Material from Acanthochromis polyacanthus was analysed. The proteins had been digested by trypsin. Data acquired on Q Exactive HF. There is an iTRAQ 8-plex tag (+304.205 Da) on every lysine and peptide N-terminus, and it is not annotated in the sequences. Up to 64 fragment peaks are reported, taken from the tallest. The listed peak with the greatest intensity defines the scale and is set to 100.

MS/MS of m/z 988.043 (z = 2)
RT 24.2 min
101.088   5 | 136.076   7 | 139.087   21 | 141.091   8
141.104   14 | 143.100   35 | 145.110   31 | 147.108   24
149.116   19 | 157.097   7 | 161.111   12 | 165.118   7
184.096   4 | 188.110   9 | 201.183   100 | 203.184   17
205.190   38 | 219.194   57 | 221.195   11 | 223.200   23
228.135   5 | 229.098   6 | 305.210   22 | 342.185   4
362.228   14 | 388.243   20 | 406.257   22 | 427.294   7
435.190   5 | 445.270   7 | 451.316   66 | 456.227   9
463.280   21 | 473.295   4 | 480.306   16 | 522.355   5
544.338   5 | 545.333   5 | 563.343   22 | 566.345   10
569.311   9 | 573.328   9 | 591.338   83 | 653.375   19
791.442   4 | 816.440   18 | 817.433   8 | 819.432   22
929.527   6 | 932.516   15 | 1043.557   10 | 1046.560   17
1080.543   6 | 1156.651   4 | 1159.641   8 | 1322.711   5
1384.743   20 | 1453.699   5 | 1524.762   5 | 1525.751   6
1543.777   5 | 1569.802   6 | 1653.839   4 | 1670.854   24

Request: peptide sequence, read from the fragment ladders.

The precursor is at m/z 988.043, its charge is 2+, and its neutral mass is 1974.071 Da.

With water plus a proton (19.018) as the starting point, the y ladder from the C-terminus reads:
y1 451.316: +432.298 = K(+304.21)
y2 566.345: +115.029 = D
y3 653.375: +87.030 = S
y4 816.440: +163.065 = Y
y5 929.527: +113.087 = L/I
y6 1043.557: +114.030 = N
y7 1156.651: +113.094 = L/I
y9 1384.743: +228.092 = perhaps D + L/I, or E + V, or M + P, or N + N (order unknown)
Interval from the last y ion to the full peptide (MH+): 590.34 = a gap (residues unknown)

The b-ion series, read from the N-terminus, with a start of 1.007 (one proton):
b1 406.257: +405.250 = T with the terminal +304.21
b2 463.280: +57.023 = G
b3 591.338: +128.058 = Q
b5 819.432: +228.094 = perhaps D + L/I, or E + V, or M + P, or N + N (order unknown)
b6 932.516: +113.084 = L/I
b7 1046.560: +114.044 = N
b8 1159.641: +113.081 = L/I
b9 1322.711: +163.070 = Y
b11 1524.762: +202.051 = perhaps D + S (order unknown)
Step from the final b ion to the whole peptide (MH+ - H2O): 432.31 = K(+304.21)

What the steps support is TGQ<gap 228.094>LNLYSDK; they leave the rest open. Read L as L or I.

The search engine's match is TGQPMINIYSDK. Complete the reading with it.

228.094 Da is PM, whose residues add up to 228.093.
The peptide's calculated mass is 1974.071 Da.

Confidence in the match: confident
Fragment assignments: immonium Y = 136.08, tag ion = 305.21, internal-PMI = 342.19, b1 = 406.26, b2-H2O = 445.27, y1 = 451.32, internal-PMIN = 456.23, b2 = 463.28, a3 = 563.34, y2 = 566.35, internal-PMINI = 569.31, b3-H2O = 573.33, b3 = 591.34, y3 = 653.38, a5 = 791.44, y4 = 816.44, b5 = 819.43, y5 = 929.53, b6 = 932.52, y6 = 1043.56, b7 = 1046.56, y7 = 1156.65, b8 = 1159.64, b9 = 1322.71, y9 = 1384.74, b11 = 1524.76, y11 = 1569.80